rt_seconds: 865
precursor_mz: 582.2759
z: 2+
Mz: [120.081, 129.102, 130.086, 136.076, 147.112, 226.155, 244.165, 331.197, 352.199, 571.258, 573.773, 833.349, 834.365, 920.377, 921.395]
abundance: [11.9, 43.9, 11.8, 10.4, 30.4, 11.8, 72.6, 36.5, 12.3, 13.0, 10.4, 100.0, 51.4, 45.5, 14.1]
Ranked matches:
* (cam)-RDNQFDSPK (prob. 70%)
Peak identities: 147.112 is y1, 244.165 is y2, 331.197 is y3, 571.258 is b4, 833.349 is b6, 920.377 is b7, 129.102 is y1-H2O, 130.086 is y1-NH3, 226.155 is y2-H2O, 120.081 is imm F

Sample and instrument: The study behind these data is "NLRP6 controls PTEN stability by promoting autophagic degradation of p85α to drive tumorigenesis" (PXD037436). The sample under study is from Homo sapiens. Peptides were generated by digestion with trypsin. The mass spectrometer used was Q Exactive, with HCD as the fragmentation method.